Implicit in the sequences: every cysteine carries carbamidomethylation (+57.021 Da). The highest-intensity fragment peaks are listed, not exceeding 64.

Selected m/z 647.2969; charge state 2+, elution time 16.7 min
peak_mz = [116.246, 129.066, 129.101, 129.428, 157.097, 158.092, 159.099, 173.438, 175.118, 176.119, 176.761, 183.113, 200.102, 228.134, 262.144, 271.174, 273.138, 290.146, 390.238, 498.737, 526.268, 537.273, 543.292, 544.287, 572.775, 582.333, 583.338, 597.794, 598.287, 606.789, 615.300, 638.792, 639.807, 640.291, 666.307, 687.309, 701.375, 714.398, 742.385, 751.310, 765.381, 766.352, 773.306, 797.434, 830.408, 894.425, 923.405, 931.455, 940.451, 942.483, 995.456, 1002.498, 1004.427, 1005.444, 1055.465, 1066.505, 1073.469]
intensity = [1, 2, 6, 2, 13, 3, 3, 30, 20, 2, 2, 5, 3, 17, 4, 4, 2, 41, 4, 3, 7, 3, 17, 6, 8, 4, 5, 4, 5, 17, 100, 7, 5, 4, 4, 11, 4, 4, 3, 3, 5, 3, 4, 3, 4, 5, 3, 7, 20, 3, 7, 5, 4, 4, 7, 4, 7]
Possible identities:
1. RGLTDAQM(ox)DDR: 90%
Precursor error: +1.0 ppm
Cleavages seen: 4 of 10
Protein match: Acetate kinase (ackA, Q8RED7)
Neutral mass: 1292.579 Da
Assigned peaks: 615.30 (precursor-CH4SO^2), 290.15 (y(2)), 175.12 (y(1)), 940.45 (b(9)-CH4SO), 543.29 (b(5)), 687.31 (y(6)-CH4SO), 638.79 (precursor-NH3^2), 526.27 (b(5)-NH3), 1004.43 (b(9)), 742.39 (b(7)), 751.31 (y(6)), 158.09 (y(1)-NH3)
Probable co-eluting peptide: VGAATEVEM(ox)KDK/2 at m/z 647.32, with 157.10 (b(2)), 228.13 (b(3)), 390.24 (y(3)), 537.27 (y(4)), 765.38 (y(6)), 894.43 (y(7)), 1066.51 (y(9))

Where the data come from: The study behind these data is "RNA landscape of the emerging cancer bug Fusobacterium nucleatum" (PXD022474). The sample analysed here came from Fusobacterium nucleatum subsp. nucleatum ATCC 23726. Proteins alkylated, acetone precipitated and trypsin digested; peptides desalted and analysed by nano LC-MS/MS on an Orbitrap Fusion with PicoView ion source. Recorded for this sample: strain: ATCC 23726. Enzyme used for proteolysis: trypsin. Mass spectrometer Orbitrap Fusion, fragmentation HCD.